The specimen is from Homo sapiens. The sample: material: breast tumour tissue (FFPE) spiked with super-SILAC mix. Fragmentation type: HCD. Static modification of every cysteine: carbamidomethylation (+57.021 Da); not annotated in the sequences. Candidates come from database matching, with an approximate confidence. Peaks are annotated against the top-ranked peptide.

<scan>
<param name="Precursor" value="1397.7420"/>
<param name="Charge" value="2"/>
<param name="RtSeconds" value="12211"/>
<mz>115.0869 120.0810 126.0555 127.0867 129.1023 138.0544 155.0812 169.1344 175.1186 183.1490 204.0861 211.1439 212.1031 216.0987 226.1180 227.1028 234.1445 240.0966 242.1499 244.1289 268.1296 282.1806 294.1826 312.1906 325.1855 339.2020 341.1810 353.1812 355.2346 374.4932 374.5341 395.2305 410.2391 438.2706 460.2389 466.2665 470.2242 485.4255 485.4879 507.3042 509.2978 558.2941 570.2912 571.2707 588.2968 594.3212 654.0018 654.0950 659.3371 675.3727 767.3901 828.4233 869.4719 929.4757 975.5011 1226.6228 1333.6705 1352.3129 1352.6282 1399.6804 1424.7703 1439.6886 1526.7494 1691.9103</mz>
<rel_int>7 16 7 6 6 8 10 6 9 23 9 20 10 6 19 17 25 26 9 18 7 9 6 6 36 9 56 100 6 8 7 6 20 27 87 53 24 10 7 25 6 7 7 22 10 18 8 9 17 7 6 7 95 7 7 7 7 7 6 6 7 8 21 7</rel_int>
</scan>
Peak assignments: 234.1445 y2; 460.2389 y4; 588.2968 y5; 659.3371 y6; 869.4719 y8; 1226.6228 y11; 1526.7494 y15; 240.0966 b2; 353.1812 b3; 466.2665 b4; 594.3212 b5; 129.1023 y1-H2O; 570.2912 y5-H2O; 571.2707 y5-NH3; 212.1031 a2; 325.1855 a3; 438.2706 a4; 183.1490 int. PL-CO; 211.1439 int. PL; 226.1180 int. QP; 227.1028 int. PE; 242.1499 int. QL; 244.1289 int. VSG; 282.1806 int. PLA; 294.1826 int. PLT-H2O; 312.1906 int. PLT; 339.2020 int. IQP; 355.2346 int. QLI; 410.2391 int. PLAQ; 675.3727 int. PLTTYV
Shortlist:
1. (-17.03)-QQLIQPLTTYVSGGVEEVPLAQPESK, probability 90%
Modifications: cyclisation to pyroglutamate on the N-terminus | Monoisotopic mass: 2793.4436 Da | Matched intensity: 69% | Backbone bonds with an ion: 11 of 25 | Source protein: Collagen alpha-3(VI) chain (COL6A3, P12111) | Protein positions: 810-835 | Species: Homo sapiens | Measured neutral mass: 2793.469 Da